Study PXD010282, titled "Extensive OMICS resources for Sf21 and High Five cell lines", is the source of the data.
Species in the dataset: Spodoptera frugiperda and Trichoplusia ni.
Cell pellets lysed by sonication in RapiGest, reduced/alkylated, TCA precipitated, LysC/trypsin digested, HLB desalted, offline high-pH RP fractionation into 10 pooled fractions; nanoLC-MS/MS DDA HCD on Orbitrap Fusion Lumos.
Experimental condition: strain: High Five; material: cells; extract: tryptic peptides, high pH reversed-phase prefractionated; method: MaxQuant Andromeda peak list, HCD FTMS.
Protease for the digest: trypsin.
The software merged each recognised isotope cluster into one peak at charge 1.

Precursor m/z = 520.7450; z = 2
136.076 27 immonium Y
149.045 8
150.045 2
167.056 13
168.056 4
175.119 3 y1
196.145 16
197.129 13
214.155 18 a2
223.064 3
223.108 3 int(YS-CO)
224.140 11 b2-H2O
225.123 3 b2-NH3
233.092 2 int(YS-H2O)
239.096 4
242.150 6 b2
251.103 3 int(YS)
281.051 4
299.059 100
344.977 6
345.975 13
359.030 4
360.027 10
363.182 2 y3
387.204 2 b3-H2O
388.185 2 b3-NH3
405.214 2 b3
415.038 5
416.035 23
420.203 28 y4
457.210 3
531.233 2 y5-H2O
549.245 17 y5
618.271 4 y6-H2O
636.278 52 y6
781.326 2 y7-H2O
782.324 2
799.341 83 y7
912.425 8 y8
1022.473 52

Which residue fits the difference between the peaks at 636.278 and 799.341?
The two peaks differ by 163.063; this matches tyrosine (Y), residue mass 163.063.

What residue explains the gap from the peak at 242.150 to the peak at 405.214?
Subtraction gives 163.064, which matches the residue mass of tyrosine (Y) (163.063).

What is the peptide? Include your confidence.
#1 QLYSEGGMR (0.99)

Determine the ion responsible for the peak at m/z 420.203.
The peak at m/z 420.203 is assigned to y4, which represents the last 4 residues (GGMR), charge 1+.